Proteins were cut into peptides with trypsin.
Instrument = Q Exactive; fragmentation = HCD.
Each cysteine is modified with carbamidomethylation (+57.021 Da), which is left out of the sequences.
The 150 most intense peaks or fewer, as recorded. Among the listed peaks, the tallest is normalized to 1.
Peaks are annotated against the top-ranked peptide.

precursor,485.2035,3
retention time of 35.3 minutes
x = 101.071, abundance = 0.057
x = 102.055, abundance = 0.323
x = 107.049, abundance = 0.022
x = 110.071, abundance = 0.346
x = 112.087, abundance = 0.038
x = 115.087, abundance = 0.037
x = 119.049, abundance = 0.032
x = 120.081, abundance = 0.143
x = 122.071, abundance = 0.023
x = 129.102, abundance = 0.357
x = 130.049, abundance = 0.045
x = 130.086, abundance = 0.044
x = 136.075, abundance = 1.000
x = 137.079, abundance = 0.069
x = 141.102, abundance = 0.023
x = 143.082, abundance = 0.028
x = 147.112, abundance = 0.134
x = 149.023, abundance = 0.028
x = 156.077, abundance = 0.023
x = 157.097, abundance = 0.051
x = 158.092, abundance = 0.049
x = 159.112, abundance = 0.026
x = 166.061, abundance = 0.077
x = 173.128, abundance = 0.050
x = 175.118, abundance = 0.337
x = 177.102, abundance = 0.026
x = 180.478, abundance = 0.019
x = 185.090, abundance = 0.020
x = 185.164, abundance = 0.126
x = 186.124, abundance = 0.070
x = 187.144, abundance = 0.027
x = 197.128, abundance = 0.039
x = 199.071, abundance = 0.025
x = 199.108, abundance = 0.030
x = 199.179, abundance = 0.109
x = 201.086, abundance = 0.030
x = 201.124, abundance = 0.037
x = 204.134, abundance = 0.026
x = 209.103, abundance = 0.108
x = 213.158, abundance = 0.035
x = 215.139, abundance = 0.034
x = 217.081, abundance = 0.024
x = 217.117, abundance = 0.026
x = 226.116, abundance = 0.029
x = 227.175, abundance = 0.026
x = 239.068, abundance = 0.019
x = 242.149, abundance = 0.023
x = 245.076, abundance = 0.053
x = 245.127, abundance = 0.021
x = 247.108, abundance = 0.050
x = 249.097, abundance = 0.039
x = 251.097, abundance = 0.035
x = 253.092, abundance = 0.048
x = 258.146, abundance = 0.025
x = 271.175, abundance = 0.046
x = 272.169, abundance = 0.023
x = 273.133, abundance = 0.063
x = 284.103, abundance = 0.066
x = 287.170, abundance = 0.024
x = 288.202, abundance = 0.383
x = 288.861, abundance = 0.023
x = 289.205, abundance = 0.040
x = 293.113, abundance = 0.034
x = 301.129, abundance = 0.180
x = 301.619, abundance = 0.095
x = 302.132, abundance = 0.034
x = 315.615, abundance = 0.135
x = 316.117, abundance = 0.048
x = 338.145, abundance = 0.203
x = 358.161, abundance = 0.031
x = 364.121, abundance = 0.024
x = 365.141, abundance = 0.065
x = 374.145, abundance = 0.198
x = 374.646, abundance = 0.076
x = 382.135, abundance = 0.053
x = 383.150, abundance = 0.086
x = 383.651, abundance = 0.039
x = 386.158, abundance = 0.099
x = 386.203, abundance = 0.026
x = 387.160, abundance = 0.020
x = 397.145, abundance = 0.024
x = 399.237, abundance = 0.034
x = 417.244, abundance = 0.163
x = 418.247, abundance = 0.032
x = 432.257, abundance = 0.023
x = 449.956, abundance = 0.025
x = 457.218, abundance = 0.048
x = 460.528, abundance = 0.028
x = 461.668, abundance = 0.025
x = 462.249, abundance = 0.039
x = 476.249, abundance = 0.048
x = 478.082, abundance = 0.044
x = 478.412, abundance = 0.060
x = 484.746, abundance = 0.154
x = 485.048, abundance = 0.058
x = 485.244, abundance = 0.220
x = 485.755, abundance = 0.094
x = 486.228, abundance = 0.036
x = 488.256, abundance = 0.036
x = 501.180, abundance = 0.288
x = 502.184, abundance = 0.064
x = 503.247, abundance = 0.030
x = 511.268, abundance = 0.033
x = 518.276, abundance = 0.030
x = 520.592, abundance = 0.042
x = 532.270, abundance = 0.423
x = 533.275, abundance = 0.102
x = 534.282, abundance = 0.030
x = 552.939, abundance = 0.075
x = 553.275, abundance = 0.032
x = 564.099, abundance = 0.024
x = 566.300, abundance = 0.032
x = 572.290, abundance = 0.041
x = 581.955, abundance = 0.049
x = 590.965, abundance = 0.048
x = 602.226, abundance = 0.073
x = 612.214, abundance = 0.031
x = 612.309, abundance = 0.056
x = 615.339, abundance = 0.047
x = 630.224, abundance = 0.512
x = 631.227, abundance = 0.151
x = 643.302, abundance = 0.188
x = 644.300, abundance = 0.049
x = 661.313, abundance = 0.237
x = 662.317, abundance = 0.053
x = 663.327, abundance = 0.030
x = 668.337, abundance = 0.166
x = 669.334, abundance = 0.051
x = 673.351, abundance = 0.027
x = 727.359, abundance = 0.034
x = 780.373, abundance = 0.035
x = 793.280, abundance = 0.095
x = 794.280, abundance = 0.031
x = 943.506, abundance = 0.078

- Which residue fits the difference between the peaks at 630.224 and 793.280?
  The peaks are 163.056 apart, matching tyrosine (Y) with residue mass 163.063.

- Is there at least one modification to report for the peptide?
  Yes, this peptide carries cyclisation to pyroglutamate on the N-terminus.

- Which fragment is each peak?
    101.071 imm. Q
  102.055 imm. E
  110.071 imm. H
  112.087 imm. R-NH3
  136.075 imm. Y
  137.079 imm. Y iso1
  158.092 y1-NH3
  175.118 y1
  217.081 internal-DE-CO
  245.076 internal-DE
  249.097 b2
  251.097 b4²⁺
  253.092 internal-HD
  271.175 y2-NH3
  288.202 y2
  289.205 y2 iso1
  293.113 internal-EY
  315.615 b5²⁺
  316.117 b5²⁺ iso1
  358.161 a3
  364.121 internal-HDE-H2O
  382.135 internal-HDE
  386.158 b3
  387.160 b3 iso1
  397.145 b6²⁺
  399.237 y3-H2O
  417.244 y3
  418.247 y3 iso1
  461.668 b7²⁺
  501.180 b4
  502.184 b4 iso1
  532.270 y4
  533.275 y4 iso1
  534.282 y4 iso2
  602.226 a5
  612.214 b5-H2O
  630.224 b5
  631.227 b5 iso1
  643.302 y5-H2O
  644.300 y5-H2O iso1
  661.313 y5
  662.317 y5 iso1
  663.327 y5 iso2
  793.280 b6
  794.280 b6 iso1

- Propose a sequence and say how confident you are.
  - (-17.03)-QHHDEYEDEIR	99%